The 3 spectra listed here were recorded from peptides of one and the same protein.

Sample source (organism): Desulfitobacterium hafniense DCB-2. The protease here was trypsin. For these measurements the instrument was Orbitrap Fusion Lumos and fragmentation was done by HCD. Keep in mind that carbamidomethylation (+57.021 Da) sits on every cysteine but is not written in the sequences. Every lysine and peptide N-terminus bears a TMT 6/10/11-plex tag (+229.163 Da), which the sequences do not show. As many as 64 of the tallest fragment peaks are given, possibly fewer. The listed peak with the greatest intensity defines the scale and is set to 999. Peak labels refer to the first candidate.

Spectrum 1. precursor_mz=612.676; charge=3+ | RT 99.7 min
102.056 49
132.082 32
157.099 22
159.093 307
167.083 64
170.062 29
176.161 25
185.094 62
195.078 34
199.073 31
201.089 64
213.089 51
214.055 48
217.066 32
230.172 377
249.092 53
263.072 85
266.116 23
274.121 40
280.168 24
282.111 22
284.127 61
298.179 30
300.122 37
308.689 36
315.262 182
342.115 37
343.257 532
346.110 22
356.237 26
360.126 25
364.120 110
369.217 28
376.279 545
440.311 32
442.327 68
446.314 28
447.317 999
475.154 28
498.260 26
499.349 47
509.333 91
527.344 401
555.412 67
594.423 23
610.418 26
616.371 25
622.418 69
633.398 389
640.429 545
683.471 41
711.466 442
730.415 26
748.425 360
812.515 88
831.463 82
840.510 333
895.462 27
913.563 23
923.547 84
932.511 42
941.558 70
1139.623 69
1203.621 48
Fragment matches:
| m/z | ion |
|---|---|
| 102.056 | Imm-E |
| 157.099 | internal PS-CO |
| 159.093 | Imm-W |
| 167.083 | internal PS-H2O |
| 185.094 | internal PS |
| 201.089 | internal AE |
| 230.172 | tag ion |
| 249.092 | internal TM[+15.9949] |
| 263.072 | internal M[+15.9949]D |
| 280.168 | internal PSI-H2O |
| 298.179 | internal PSI |
| 308.689 | y3-NH3++ |
| 315.262 | a1 |
| 343.257 | b1 |
| 346.110 | internal TM[+15.9949]D-H2O |
| 364.120 | internal TM[+15.9949]D |
| 369.217 | internal PSIA |
| 376.279 | y1 |
| 440.311 | b2 |
| 447.317 | y2 |
| 498.260 | internal PSIAE |
| 499.349 | a3 |
| 509.333 | b3-H2O |
| 527.344 | b3 |
| 616.371 | y3-NH3 |
| 622.418 | b4-H2O |
| 633.398 | y3 |
| 640.429 | b4 |
| 683.471 | a5 |
| 711.466 | b5 |
| 730.415 | y4-H2O |
| 748.425 | y4 |
| 812.515 | a6 |
| 831.463 | y5-CH4SO |
| 840.510 | b6 |
| 895.462 | y5 |
| 913.563 | a7 |
| 923.547 | b7-H2O |
| 932.511 | y6-CH4SO |
| 941.558 | b7 |
| 1139.623 | b9-CH4SO |
| 1203.621 | b9 |
Sequence: LPSIAETM[+15.9949]DWAK
Chance of being right: 0.99

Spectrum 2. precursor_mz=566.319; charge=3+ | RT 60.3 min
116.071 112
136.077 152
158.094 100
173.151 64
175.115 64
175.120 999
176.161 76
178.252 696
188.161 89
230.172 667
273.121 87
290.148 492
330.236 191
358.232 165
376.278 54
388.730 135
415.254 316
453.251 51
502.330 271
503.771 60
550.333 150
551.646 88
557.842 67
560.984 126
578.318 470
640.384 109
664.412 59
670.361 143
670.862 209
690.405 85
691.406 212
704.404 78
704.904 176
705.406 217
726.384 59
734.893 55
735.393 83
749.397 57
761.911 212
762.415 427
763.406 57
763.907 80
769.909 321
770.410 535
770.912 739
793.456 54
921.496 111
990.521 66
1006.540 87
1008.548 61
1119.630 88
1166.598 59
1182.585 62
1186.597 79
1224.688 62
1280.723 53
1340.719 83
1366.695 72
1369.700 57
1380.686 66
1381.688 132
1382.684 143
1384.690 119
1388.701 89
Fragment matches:
| m/z | ion |
|---|---|
| 136.077 | Imm-Y |
| 158.094 | y1-NH3 |
| 175.120 | y1 |
| 230.172 | tag ion |
| 273.121 | y2-NH3 |
| 290.148 | y2 |
| 330.236 | a1 |
| 358.232 | b1 |
| 388.730 | y4++ |
| 415.254 | b2 |
| 453.251 | y5++ |
| 503.771 | y6++ |
| 578.318 | b3 |
| 670.361 | y9++ |
| 670.862 | y9++ isotope |
| 691.406 | b4 |
| 704.404 | b8++ |
| 761.911 | b9++ |
| 921.496 | b6 |
| 1006.540 | y6 |
| 1119.630 | y7 |
Sequence: QGYITEKEDR
Chance of being right: 0.99

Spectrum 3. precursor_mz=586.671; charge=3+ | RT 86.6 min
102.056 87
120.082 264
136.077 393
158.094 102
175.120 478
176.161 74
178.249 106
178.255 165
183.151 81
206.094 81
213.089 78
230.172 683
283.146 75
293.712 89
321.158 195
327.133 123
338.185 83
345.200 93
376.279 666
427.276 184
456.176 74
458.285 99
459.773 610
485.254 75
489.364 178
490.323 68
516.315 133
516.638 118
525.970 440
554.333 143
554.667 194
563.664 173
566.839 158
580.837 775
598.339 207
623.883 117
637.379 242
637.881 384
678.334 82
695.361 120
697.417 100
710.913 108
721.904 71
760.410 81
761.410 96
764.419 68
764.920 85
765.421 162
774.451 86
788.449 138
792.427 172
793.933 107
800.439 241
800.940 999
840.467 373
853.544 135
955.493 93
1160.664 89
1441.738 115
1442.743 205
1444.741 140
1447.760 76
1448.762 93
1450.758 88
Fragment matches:
| m/z | ion |
|---|---|
| 102.056 | Imm-E |
| 120.082 | Imm-F |
| 136.077 | Imm-Y |
| 158.094 | y1-NH3 |
| 175.120 | y1 |
| 230.172 | tag ion |
| 321.158 | y2-NH3 |
| 338.185 | y2 |
| 459.773 | b4++ |
| 485.254 | y3 |
| 516.315 | b5++ |
| 580.837 | b6++ |
| 598.339 | y4 |
| 637.379 | b7++ |
| 710.913 | b8++ |
| 840.467 | y6 |
| 955.493 | y7 |
| 1160.664 | b6 |
Sequence: SKEDLELFYR
Chance of being right: 0.99

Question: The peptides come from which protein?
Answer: ATPase associated with various cellular activities AAA_5 (Dhaf_4082, B8FT75).

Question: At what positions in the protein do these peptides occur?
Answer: QGYITEKEDR (17-26), LPSIAETMDWAK (235-246), SKEDLELFYR (271-280).

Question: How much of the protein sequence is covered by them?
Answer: The sequence coverage is 32 of 294 residues, equal to 11%.